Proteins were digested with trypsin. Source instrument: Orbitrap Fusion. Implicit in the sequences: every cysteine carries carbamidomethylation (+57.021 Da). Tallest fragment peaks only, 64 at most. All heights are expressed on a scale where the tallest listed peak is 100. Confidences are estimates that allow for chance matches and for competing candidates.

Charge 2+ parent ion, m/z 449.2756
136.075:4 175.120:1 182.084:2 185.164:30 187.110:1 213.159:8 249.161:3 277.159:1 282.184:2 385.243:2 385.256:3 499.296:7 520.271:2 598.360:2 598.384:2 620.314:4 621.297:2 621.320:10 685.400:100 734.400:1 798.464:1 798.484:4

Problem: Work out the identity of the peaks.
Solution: 175.120: y1+ | 185.164: a2+ | 187.110: int. SV | 213.159: b2+ | 282.184: b3-H2O+ | 385.256: y3+ | 499.296: y4+ | 598.360: y5+ | 685.400: y6+ | 798.484: y7+

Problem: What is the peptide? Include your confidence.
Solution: VISVNPLR
Estimated probability: 99%

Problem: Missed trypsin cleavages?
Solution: Count: 0.

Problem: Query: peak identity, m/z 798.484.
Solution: That's y7+ at m/z 798.484, in other words the last 7 residues (ISVNPLR), charge 1+.

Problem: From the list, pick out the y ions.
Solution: y1, y3, y4, y5, y6 and y7.

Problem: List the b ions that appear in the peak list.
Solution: b2.